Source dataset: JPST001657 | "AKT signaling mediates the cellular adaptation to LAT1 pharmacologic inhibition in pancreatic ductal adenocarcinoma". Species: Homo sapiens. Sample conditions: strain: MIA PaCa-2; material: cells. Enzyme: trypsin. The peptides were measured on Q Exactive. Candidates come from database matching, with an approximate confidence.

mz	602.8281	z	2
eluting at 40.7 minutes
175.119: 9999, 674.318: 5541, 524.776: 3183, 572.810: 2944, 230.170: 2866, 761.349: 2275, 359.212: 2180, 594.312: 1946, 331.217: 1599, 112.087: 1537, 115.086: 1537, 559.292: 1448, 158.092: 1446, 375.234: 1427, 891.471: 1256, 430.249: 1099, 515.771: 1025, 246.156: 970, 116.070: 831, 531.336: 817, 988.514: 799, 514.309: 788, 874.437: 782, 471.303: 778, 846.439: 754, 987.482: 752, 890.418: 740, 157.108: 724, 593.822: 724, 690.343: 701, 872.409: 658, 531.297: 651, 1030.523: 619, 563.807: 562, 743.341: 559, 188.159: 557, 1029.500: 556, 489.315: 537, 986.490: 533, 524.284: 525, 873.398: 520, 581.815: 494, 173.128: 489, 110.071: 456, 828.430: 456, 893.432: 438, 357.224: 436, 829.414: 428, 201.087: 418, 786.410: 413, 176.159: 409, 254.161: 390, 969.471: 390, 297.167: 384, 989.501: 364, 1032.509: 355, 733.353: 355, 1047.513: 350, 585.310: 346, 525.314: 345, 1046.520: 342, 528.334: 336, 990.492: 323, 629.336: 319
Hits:
- [+229.1629]-EAEDSLRR: 99%
Elemental formula: C46[13C]4H86N15[15N]O18; Mass error: +0.5 ppm; Intensity explained: 60%; Cleavages seen: 7 of 7; Organism: Homo sapiens
Ions assigned: imm R-NH3 112.087, y1-H2O 157.108, y1-NH3 158.092, y1 175.119, int. AE 201.087, tag ion 230.170, y2 331.217, int. SLR 357.224, b1 359.212, b2 430.249, y4-NH3 514.309, b7++ 515.771, a3 531.297, y4 531.336, b3 559.292, precursor-H2O++ 593.822, precursor-NH3++ 594.312, y5-NH3 629.336, b4 674.318, a5 733.353, b5-H2O 743.341, b5 761.349, y7-H2O 828.430, y7-NH3 829.414, y7 846.439, b6 874.437